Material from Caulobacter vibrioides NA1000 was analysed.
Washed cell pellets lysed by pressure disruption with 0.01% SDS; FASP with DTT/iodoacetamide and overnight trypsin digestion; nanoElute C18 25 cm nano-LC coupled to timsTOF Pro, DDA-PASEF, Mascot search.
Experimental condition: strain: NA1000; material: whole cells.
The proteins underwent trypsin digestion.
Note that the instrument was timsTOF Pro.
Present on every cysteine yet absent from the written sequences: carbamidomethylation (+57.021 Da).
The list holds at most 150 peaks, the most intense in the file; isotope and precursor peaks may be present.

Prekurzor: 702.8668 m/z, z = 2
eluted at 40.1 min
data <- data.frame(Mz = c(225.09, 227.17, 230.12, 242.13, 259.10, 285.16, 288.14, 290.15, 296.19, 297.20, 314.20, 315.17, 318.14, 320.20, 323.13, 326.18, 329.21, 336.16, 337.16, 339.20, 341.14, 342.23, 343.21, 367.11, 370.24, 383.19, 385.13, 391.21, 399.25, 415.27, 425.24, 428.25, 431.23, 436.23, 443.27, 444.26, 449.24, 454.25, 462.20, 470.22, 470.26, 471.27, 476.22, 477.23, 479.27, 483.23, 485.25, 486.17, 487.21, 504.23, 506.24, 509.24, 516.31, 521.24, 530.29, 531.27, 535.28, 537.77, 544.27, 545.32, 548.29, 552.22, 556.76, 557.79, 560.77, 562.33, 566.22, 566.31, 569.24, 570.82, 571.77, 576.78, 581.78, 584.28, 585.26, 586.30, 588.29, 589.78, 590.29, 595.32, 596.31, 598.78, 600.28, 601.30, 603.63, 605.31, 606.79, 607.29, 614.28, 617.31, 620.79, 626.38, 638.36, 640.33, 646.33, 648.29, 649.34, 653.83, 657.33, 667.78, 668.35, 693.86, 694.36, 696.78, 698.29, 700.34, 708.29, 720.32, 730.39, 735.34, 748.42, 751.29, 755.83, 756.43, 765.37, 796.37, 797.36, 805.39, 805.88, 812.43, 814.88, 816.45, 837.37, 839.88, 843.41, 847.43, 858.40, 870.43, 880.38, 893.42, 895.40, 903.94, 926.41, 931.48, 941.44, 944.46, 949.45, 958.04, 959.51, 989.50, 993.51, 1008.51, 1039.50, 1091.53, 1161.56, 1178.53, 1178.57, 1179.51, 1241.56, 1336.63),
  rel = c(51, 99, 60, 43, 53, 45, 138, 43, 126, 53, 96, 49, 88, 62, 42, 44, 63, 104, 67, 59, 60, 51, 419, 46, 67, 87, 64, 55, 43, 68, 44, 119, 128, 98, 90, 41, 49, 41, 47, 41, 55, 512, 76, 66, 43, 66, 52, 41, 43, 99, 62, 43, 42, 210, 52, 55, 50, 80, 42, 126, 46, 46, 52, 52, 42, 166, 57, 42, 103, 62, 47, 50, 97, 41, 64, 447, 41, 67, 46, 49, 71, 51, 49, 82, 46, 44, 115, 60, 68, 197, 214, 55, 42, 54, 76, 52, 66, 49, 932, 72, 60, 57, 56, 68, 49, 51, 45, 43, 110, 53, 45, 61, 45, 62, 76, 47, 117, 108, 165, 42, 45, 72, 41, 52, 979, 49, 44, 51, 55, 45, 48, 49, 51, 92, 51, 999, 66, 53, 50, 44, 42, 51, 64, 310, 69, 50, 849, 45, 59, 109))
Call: LLSFTWADQPAR - 99%
Modifications: none
Calculated monoisotopic mass: 1403.7197 Da
Error: -0.5 ppm
Intensity explained: 45%
Cleavages seen: 9 of 11
Order taken from the database: P10-R12
Ions assigned: 343.21 -> y3 +PAR | 471.27 -> y4 +Q | 586.30 -> y5 +D | 657.33 -> y6 +A | 843.41 -> y7 +W | 944.46 -> y8 +T | 1091.53 -> y9 +F | 1178.57 -> y10 +S | 589.78 -> y10 2+ | 646.33 -> y11 2+ +L | 227.17 -> b2 +LL | 562.33 -> b5 +SFT | 748.42 -> b6 +W | 326.18 -> y3-NH3 | 454.25 -> y4-NH3 | 296.19 -> b3-H2O | 443.27 -> b4-H2O | 730.39 -> b6-H2O | 693.86 -> parent-H2O 2+ | 288.14 -> int TW | 449.24 -> int LSFT | 506.24 -> int FTWA | 297.20 -> b3-H2O 13C | 694.36 -> parent-H2O 2+ 13C
Probably co-isolated: SHCIAEVEKDAIPENLPPLTADFAEDKDVCK, 5+, precursor 703.14. Ions: 521.24 -> y4 | 698.29 -> b6 | 797.36 -> b7 | 926.41 -> b8